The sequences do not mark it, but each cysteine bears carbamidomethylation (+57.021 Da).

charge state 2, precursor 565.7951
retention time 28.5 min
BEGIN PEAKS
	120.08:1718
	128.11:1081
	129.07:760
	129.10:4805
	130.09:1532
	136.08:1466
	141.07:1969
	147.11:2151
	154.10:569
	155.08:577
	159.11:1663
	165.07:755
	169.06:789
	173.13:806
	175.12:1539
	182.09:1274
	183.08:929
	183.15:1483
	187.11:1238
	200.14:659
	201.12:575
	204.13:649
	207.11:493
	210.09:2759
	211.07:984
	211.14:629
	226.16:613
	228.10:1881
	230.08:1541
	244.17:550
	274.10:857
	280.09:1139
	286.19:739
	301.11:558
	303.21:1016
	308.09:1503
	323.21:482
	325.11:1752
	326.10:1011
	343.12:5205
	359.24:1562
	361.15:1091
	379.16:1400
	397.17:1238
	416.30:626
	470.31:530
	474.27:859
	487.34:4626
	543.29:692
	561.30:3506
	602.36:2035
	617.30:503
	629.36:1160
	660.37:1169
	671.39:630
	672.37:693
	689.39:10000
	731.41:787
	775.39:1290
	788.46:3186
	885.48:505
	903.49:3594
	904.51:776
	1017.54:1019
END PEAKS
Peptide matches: {"(+42.01)-ANDVSDAIRK": "80%"}
Fragment ions:
* 129.10 = y1-H2O
* 130.09 = y1-NH3
* 147.11 = y1
* 159.11 = internal VS-CO
* 187.11 = internal VS
* 210.09 = b2-H2O
* 211.07 = b2-NH3
* 228.10 = b2
* 230.08 = internal ND
* 274.10 = internal SDA
* 286.19 = y2-NH3
* 303.21 = y2
* 325.11 = b3-H2O
* 326.10 = b3-NH3
* 343.12 = b3
* 416.30 = y3
* 470.31 = y4-NH3
* 487.34 = y4
* 602.36 = y5
* 671.39 = y6-H2O
* 672.37 = y6-NH3
* 689.39 = y6
* 788.46 = y7
* 885.48 = y8-H2O
* 903.49 = y8
* 1017.54 = y9

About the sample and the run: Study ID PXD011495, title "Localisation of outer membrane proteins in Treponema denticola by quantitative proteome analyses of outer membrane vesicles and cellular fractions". Taxon: Treponema denticola ATCC 35405. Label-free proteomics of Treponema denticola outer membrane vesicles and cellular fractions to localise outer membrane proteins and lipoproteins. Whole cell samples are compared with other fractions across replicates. Conditions of this sample: strain: ATCC 35405. Proteins were digested with trypsin. Source instrument: Q Exactive.